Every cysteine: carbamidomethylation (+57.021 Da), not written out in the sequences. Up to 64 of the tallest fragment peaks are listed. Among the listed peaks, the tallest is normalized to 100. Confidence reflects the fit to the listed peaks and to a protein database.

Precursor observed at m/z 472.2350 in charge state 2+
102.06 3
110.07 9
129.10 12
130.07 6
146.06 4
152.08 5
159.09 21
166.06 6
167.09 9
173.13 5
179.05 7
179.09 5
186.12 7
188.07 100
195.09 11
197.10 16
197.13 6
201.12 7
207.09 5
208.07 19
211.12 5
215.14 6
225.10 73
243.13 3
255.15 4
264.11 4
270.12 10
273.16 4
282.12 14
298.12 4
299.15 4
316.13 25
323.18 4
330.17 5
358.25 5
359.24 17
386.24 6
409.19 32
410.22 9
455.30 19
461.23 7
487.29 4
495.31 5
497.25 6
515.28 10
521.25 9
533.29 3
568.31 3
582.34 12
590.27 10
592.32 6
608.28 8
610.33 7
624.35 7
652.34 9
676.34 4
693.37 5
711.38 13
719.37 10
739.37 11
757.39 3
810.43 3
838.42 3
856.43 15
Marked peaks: y6 719.37, y7 856.43, b2 225.10, b3 282.12, b4 410.22, b5 497.25, b6 610.33, b7 739.37, y2-H2O 316.13, y7-H2O 838.42, b2-H2O 207.09, b3-H2O 264.11, b6-H2O 592.32, a2 197.10, a6 582.34, a7 711.38, int(GKS-H2O) 255.15, int(GKS) 273.16, int(HGK) 323.18, int(SLE) 330.17, int(GKSL) 386.24, imm E 102.06, imm H 110.07, imm W 159.09
What it could be:
- SHGKSLEW (confident, 99%)
Modified residues: none; Backbone bonds with an ion: 7 of 7; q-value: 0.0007; Specificity: one end was not made by the enzyme

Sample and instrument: The sample was obtained from Caenorhabditis elegans. Conditions of this sample: strain: syp-4::ha(ie29); gfp::cosa-1(meIs8); genotype: HA-tagged SYP-4, GFP-tagged COSA-1; material: meiotic nuclei from germline; time: young adult (48 hours after L1); medium: peptone-enriched nematode growth medium with E. coli OP50; treatment: bait: anti-HA antibody (SYP-4::HA); extract: anti-HA immunoprecipitation, in-gel digestion. The proteins underwent chymotrypsin digestion.